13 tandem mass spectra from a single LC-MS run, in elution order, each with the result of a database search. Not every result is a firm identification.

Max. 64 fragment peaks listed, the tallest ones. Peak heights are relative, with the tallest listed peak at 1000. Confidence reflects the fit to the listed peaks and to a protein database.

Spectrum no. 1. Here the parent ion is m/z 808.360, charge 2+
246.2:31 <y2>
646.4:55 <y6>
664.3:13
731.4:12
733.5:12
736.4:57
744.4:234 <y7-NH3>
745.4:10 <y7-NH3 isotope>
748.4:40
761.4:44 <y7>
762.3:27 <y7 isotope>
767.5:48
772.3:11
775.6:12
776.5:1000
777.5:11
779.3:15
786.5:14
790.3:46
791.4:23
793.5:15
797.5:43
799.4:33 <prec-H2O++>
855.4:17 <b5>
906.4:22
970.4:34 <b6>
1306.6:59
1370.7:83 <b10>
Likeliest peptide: (tmt)-SEM(ox)M(ox)DDLATDAR
Match confidence: strong
Elemental formula: C60[13C]4H107N16[15N]O27S2
Calculated monoisotopic mass: 1614.7068 Da
Bonds covered: 3 of 11
Species: Homo sapiens

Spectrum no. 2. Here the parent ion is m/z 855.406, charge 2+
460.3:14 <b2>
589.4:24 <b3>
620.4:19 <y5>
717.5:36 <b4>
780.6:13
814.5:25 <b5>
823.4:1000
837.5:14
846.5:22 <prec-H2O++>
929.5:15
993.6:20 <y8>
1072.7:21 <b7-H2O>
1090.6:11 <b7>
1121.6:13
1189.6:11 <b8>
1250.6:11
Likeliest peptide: (tmt)-TEEQPM(ox)EVSVC(cam)R
Match confidence: strong
Elemental formula: C66[13C]4H117N18[15N]O26S2
Calculated monoisotopic mass: 1708.7963 Da
Bonds covered: 6 of 11
Species: Homo sapiens

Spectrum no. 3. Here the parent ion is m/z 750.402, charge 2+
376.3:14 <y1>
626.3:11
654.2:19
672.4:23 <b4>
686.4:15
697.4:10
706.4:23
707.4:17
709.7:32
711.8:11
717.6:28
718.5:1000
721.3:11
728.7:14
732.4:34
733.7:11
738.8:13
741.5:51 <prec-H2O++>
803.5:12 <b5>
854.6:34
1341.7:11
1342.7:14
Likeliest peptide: (tmt)-TNQVMSSM(ox)K(tmt)
Match confidence: strong
Elemental formula: C56[13C]8H112N14[15N]2O20S2
Calculated monoisotopic mass: 1498.7889 Da
Bonds covered: 3 of 8
Species: Homo sapiens

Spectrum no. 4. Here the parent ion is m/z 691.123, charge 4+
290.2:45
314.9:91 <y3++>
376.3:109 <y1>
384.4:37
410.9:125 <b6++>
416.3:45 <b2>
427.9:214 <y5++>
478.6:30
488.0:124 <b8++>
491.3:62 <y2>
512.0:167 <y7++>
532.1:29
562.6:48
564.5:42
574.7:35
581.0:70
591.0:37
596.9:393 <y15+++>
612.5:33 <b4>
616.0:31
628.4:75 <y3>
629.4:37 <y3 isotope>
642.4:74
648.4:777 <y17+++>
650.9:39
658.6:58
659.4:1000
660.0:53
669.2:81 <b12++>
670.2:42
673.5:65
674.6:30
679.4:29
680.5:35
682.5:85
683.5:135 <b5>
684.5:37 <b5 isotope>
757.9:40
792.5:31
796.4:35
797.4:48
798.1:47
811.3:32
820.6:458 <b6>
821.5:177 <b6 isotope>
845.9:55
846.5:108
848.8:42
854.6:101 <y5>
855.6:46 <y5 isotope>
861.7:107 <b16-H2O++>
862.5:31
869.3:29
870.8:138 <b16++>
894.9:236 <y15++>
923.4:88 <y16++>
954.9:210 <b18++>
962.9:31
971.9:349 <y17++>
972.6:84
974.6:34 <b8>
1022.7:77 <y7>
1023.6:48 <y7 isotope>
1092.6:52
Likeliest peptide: (tmt)-SVPVAHPGPPPASSQTPAPEHDK(tmt)
Match confidence: very strong
Elemental formula: C117[13C]8H195N31[15N]2O37
Calculated monoisotopic mass: 2760.4601 Da
Bonds covered: 12 of 22
Species: Homo sapiens

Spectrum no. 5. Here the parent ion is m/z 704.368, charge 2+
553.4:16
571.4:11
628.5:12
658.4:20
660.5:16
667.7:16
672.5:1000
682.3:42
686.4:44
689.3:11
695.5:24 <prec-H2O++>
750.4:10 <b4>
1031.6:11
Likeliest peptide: (tmt)-M(ox)MLENLQQR
Match confidence: strong
Competing matches: (tmt)-MM(ox)LENLQQR (very weak)
Same sequence; the site is what is uncertain.
Elemental formula: C55[13C]4H103N16[15N]O18S2
Calculated monoisotopic mass: 1406.7213 Da
Bonds covered: 1 of 8
Species: Homo sapiens

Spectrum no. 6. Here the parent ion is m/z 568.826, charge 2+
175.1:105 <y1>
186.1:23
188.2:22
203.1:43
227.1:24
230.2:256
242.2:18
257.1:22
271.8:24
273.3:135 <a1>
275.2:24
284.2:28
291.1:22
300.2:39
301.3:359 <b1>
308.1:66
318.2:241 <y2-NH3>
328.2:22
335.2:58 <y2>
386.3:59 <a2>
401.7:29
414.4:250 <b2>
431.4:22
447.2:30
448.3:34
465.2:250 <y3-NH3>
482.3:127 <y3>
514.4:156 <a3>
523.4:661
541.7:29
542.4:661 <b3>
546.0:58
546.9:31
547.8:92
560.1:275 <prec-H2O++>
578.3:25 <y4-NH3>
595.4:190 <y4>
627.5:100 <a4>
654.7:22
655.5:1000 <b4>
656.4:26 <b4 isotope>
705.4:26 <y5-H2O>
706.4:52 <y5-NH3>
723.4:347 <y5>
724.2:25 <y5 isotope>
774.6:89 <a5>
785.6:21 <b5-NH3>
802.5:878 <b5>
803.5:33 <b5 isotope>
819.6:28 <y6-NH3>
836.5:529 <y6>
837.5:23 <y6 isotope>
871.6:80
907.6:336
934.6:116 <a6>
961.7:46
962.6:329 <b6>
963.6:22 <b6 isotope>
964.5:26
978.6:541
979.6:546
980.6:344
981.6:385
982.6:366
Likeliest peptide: (tmt)-ALQIFC(cam)R
Match confidence: very strong
Elemental formula: C48[13C]4H86N13[15N]O12S
Calculated monoisotopic mass: 1135.6375 Da
Bonds covered: 6 of 6
Species: Homo sapiens

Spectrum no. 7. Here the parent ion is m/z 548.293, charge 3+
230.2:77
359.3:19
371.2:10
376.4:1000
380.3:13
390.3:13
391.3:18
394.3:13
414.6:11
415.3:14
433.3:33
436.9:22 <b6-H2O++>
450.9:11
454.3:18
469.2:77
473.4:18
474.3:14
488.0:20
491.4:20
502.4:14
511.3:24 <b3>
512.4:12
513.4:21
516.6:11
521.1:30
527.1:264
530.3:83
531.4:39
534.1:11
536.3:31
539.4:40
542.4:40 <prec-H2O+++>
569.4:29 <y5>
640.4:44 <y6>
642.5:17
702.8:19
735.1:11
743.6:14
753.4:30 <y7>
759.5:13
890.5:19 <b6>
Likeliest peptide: (tmt)-PAIMTM(ox)LADHAAR
Match confidence: weak
Competing matches: (tmt)-PAIM(ox)TMLADHAAR (very weak)
Same sequence; the site is what is uncertain.
Species: Homo sapiens

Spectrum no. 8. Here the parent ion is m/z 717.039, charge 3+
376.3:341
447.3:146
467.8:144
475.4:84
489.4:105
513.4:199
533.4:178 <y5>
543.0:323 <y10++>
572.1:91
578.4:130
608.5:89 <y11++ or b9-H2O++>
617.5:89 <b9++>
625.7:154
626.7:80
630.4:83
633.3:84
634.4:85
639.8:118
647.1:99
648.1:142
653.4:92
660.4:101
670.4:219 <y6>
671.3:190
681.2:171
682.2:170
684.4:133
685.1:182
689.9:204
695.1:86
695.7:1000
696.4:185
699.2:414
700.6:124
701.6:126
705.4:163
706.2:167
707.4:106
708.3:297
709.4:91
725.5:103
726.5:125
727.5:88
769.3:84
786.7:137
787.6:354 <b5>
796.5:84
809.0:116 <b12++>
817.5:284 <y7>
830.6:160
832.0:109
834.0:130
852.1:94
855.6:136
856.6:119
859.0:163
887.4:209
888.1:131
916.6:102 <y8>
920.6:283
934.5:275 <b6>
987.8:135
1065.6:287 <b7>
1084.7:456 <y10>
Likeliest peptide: (tmt)-VEESLM(ox)MPAVFHTVASR
Match confidence: very strong
Elemental formula: C91[13C]4H154N23[15N]O28S2
Calculated monoisotopic mass: 2148.0910 Da
Bonds covered: 7 of 16
Species: Homo sapiens

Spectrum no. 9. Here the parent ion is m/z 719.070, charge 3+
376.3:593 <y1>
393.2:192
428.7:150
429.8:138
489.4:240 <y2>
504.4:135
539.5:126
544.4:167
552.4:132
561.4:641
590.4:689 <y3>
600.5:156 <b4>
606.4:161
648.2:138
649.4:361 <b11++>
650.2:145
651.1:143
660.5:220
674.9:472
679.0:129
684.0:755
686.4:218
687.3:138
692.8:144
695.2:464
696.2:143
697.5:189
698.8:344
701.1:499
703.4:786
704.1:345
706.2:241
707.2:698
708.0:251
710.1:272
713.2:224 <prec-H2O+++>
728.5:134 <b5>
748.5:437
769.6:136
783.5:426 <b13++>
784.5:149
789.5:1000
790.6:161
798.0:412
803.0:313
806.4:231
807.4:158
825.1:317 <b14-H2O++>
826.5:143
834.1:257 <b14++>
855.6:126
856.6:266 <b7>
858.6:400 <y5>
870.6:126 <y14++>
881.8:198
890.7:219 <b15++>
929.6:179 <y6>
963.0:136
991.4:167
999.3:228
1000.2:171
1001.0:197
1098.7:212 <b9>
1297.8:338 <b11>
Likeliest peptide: (tmt)-ADALQGALEQAHMTLK(tmt)
Match confidence: very strong
Elemental formula: C88[13C]8H161N23[15N]2O28S
Calculated monoisotopic mass: 2154.1873 Da
Bonds covered: 10 of 15
Species: Homo sapiens

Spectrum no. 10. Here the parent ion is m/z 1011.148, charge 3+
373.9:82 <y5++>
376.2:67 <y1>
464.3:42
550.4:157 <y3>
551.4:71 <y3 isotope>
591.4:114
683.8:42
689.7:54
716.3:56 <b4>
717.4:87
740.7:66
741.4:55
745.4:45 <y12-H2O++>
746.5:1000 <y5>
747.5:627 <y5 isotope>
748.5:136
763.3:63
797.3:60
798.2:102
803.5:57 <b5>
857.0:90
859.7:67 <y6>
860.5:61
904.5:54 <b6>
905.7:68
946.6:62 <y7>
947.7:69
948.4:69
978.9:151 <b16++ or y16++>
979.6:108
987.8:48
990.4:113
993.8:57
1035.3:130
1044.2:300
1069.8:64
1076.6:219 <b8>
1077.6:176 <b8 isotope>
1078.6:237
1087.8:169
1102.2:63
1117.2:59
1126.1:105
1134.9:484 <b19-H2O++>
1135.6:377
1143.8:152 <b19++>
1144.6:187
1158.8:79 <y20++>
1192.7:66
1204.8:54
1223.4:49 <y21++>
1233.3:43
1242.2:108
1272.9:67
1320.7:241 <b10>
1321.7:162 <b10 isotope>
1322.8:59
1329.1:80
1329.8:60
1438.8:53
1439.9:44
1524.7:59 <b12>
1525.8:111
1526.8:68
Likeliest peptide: (tmt)-VEEESTGDPFGFDSDDESLPVSSK(tmt)
Match confidence: very strong
Elemental formula: C125[13C]8H201N27[15N]2O51
Calculated monoisotopic mass: 3030.4235 Da
Bonds covered: 12 of 23
Species: Homo sapiens

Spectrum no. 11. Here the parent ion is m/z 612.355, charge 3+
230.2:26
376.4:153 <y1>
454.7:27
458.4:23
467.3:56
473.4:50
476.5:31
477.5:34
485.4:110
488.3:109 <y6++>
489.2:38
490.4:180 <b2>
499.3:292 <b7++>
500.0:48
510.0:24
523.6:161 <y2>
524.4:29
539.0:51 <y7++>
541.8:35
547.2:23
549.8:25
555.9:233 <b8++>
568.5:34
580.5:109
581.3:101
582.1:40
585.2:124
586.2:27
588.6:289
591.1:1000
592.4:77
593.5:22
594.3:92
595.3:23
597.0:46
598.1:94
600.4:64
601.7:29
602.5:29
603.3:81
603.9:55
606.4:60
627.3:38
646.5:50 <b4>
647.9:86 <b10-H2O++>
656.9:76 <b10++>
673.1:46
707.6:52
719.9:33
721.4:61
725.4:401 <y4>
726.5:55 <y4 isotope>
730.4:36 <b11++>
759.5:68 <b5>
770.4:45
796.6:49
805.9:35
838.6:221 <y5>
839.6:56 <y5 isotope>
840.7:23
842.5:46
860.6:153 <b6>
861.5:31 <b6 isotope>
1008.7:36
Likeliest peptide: (tmt)-IM(ox)GVLTHLDSFK(tmt)
Match confidence: very strong
Elemental formula: C78[13C]8H141N17[15N]2O22S
Calculated monoisotopic mass: 1834.0428 Da
Bonds covered: 8 of 11
Species: Homo sapiens

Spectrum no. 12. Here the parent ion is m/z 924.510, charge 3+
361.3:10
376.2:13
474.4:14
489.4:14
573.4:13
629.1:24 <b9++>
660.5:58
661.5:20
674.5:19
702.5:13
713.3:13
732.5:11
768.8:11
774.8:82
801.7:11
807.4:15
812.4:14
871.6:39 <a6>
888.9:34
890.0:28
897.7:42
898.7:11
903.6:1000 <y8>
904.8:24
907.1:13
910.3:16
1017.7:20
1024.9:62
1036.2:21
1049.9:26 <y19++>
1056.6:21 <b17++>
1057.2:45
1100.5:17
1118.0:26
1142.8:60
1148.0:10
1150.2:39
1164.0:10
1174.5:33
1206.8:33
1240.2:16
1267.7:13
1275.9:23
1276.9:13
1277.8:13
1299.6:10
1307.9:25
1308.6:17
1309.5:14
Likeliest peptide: (tmt)-MIVTPQSNRPVM(ox)GIVQDTLTAVR
Match confidence: strong
Elemental formula: C116[13C]4H208N33[15N]O36S2
Calculated monoisotopic mass: 2770.5036 Da
Bonds covered: 4 of 22
Species: Homo sapiens

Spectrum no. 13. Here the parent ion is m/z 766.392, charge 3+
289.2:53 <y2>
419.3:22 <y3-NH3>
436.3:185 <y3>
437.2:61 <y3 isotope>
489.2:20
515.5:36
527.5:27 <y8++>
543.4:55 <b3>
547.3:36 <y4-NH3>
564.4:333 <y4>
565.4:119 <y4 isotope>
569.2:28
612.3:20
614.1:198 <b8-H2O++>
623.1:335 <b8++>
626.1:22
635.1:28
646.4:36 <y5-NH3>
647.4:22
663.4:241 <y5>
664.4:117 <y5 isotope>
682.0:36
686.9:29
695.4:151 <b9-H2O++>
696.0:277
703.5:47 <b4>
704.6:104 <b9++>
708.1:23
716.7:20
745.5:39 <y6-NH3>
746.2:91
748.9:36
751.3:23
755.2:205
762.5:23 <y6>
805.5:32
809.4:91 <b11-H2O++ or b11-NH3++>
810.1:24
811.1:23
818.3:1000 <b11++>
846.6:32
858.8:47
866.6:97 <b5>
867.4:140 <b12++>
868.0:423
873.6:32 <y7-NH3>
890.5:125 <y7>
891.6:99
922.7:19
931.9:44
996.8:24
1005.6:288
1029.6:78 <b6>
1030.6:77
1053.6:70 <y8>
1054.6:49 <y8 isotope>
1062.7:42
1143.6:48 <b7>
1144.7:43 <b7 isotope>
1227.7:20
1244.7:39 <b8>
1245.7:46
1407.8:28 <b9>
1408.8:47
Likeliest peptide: (tmt)-SIIC(cam)YYNTYQVVQFNR
Match confidence: very strong
Elemental formula: C102[13C]4H158N25[15N]O29S
Calculated monoisotopic mass: 2296.1513 Da
Bonds covered: 12 of 15
Species: Homo sapiens

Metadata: Biological source: Homo sapiens. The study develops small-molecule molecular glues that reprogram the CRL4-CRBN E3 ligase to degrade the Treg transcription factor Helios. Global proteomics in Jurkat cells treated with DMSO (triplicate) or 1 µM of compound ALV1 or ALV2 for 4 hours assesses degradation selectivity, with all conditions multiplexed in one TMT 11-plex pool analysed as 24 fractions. Protein cleavage by trypsin. Which instrument and fragmentation? Orbitrap Fusion Lumos and CID. Low-resolution MS/MS; allow 0.5 m/z on fragment masses.